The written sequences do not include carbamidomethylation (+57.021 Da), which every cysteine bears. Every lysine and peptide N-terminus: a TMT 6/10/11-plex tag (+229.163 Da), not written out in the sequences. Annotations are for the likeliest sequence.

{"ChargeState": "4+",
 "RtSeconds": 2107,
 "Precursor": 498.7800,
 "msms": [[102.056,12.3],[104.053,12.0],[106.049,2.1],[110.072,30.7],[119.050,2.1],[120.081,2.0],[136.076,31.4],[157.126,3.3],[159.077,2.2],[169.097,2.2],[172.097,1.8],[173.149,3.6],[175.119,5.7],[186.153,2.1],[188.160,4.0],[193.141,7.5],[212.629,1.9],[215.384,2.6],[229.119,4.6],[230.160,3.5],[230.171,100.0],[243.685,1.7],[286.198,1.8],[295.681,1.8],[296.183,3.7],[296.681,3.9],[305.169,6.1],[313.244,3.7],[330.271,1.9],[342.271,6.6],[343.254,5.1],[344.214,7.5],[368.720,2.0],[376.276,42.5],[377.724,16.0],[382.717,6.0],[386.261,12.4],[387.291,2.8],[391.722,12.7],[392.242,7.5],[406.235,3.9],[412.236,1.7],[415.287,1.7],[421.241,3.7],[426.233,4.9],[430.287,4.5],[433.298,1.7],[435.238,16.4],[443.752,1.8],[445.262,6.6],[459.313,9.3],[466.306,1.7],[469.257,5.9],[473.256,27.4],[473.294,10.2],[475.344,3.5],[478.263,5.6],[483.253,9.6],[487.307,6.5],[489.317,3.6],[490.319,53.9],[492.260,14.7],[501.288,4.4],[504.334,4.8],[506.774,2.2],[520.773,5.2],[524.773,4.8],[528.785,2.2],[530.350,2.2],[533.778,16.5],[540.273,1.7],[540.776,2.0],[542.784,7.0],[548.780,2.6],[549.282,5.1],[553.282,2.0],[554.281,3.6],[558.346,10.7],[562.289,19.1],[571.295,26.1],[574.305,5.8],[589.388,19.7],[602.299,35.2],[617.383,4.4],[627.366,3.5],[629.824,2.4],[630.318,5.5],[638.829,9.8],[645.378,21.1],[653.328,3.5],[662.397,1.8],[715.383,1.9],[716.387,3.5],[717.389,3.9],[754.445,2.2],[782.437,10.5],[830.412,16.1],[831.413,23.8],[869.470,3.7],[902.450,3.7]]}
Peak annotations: 376.276 is y(1)+; 490.319 is y(2)+; 589.388 is y(3)+; 343.254 is b(1)+; 430.287 is b(2)+; 558.346 is b(3)+; 645.378 is b(4)+; 782.437 is b(5)+; 391.722 is b(5)++; 869.470 is b(6)+; 435.238 is b(6)++; 492.260 is b(7)++; 542.784 is b(8)++; 571.295 is b(9)++; 473.294 is y(2)-NH3+; 627.366 is b(4)-H2O+; 382.717 is b(5)-H2O++; 426.233 is b(6)-H2O++; 483.253 is b(7)-H2O++; 533.778 is b(8)-H2O++; 562.289 is b(9)-H2O++; 530.350 is a(3)+; 617.383 is a(4)+; 754.445 is a(5)+; 159.077 is int TG; 110.072 is immonium H; 136.076 is immonium Y; 230.171 is cleaved tag
Proposed peptides:
#1 LSQSHSNTGYVVNK [firm]
PTMs: only the fixed ones; Chemical formula: C81[13C]8H144N22[15N]2O27; Calculated mass: 1991.0842 Da; Precursor mass error: +3.4 ppm; Intensity explained: 55%; Bonds covered: 12 of 13; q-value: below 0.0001; Source protein: Caveolae-associated protein 4 (Cavin4, A2AMM0); Protein positions: 75-88; Order not shown by the fragments: Y10-V11

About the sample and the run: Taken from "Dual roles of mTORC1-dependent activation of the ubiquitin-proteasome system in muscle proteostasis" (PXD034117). Species of origin: Mus musculus. Sample details: material: skeletal muscle. The peptides result from digestion with trypsin. Instrument: Q Exactive HF.